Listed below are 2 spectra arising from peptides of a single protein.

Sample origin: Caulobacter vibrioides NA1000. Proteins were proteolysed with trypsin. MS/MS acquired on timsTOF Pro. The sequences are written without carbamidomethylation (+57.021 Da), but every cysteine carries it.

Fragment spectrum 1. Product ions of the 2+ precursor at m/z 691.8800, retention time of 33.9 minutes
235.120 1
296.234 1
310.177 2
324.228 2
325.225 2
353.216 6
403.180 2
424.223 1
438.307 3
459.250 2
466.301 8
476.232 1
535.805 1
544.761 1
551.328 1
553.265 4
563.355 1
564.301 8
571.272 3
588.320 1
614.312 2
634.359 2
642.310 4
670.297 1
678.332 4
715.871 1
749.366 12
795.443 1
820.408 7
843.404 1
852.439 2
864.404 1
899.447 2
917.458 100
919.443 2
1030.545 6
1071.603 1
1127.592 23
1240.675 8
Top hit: AALPIPAATTEAEK
Conf.: 99%
Assigned peaks:
324.228  int LPI
325.225  a4+
353.216  b4+
403.180  int ATTE
438.307  a5+
466.301  b5+
476.232  y4+
563.355  b6+
564.301  y11++
571.272  int PAATTE
678.332  y6+
749.366  y7+
820.408  y8+
899.447  y9-H2O+
917.458  y9+
1030.545  y10+
1127.592  y11+
1240.675  y12+

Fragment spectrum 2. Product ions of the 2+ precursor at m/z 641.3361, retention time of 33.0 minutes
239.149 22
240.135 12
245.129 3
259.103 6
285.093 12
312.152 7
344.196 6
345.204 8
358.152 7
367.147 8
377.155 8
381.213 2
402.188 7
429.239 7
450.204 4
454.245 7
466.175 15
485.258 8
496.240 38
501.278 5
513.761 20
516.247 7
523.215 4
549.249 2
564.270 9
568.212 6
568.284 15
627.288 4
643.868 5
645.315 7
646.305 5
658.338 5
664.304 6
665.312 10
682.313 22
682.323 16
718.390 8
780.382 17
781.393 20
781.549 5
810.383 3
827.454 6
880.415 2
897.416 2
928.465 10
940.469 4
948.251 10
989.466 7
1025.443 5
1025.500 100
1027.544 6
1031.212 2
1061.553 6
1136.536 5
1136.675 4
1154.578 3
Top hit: KQPFVWDYAK
Conf.: 99%
Assigned peaks:
239.149  b2-H2O+
240.135  b2-NH3+
245.129  int PF
344.196  int PFV
381.213  y3+
496.240  y4+
501.278  b4+
568.284  b9++
664.304  y5-H2O+
682.323  y5+
781.393  y6+
928.465  y7+
1025.500  y8+
1136.536  y9-NH3+

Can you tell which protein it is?
Alkaline phosphatase (CCNA_02545, A0A0H3CCE1).

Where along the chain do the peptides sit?
KQPFVWDYAK (205-214), AALPIPAATTEAEK (245-258).

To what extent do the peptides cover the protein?
The covered part amounts to 24 of 557 residues (4%).